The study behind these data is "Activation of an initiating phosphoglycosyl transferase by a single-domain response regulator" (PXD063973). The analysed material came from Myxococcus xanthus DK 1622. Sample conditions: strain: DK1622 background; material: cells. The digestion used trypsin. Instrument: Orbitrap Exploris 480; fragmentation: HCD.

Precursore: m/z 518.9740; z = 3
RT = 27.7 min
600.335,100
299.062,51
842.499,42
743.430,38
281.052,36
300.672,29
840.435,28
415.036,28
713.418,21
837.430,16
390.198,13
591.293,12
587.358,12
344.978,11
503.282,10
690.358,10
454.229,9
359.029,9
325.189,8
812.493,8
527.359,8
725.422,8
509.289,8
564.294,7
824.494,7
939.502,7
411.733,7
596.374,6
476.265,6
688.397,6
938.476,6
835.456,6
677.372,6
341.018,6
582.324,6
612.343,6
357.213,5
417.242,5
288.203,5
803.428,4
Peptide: KTIALSEVLPLNEK
Conf.: 0.90
Modified residues: none
Elemental formula: C70H123N17O22
Calculated monoisotopic mass: 1553.9029 Da
Precursor error: -1.7 ppm
Explained intensity: 52%
Bond coverage: 6 of 13
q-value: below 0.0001
From protein: Type II/IV secretion system ATPase, TadA family (MXAN_0759, Q1DE98)
Protein positions: 345-358
Residues whose order the peaks leave open: K1-L5, S6-E7, N12-K14
Explained peaks: 600.335 -> y5; 842.499 -> b8; 743.430 -> b7; 300.672 -> y5++; 713.418 -> y6; 390.198 -> y3; 503.282 -> y4; 454.229 -> int. PLNE; 325.189 -> int. PLN; 812.493 -> y7; 527.359 -> b5; 725.422 -> b7-H2O; 824.494 -> b8-H2O; 596.374 -> b6-H2O; 582.324 -> y5-H2O; 357.213 -> y6++